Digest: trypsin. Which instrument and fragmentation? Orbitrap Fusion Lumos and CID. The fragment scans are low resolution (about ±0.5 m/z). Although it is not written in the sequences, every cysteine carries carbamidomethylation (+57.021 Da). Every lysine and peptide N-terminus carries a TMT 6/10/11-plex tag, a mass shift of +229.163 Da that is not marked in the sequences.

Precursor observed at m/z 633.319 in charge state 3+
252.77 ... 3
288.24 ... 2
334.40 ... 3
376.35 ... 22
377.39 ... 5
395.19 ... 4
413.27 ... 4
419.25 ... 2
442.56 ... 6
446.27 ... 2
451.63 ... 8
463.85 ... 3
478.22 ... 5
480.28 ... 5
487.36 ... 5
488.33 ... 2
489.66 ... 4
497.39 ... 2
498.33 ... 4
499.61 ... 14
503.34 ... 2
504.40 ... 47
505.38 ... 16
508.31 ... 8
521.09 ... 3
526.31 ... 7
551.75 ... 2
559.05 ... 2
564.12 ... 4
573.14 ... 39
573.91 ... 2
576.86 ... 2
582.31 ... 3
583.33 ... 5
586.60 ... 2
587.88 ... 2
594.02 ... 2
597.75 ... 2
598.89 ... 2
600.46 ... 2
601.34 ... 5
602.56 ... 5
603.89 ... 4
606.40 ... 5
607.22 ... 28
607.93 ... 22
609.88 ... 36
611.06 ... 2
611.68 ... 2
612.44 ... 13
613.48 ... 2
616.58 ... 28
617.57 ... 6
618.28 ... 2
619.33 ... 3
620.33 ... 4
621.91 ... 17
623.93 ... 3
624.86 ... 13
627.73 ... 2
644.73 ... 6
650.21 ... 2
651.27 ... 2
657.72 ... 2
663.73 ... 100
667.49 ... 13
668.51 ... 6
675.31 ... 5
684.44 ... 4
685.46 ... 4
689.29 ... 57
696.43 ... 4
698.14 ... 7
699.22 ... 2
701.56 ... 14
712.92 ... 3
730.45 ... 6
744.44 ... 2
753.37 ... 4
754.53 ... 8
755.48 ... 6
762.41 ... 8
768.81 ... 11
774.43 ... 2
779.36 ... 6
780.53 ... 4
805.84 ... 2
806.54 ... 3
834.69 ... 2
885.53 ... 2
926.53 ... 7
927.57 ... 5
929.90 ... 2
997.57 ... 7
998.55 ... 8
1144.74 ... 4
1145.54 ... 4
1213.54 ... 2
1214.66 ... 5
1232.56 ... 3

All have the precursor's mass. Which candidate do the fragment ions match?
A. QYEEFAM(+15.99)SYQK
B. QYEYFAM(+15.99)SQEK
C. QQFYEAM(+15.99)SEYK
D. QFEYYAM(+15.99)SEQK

A (QYEEFAM(+15.99)SYQK).

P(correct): 99%
Fragment matches: 376.35 y1, 377.39 y1 M+1, 499.61 b6++, 503.34 b2-H2O, 504.40 y2, 505.38 y2 M+1, 573.14 b7++, 607.22 b8-H2O++, 616.58 b8++, 624.86 y8++, 667.49 y3, 668.51 y3 M+1, 689.29 y9++, 754.53 y4, 779.36 b4, 926.53 b5, 997.57 b6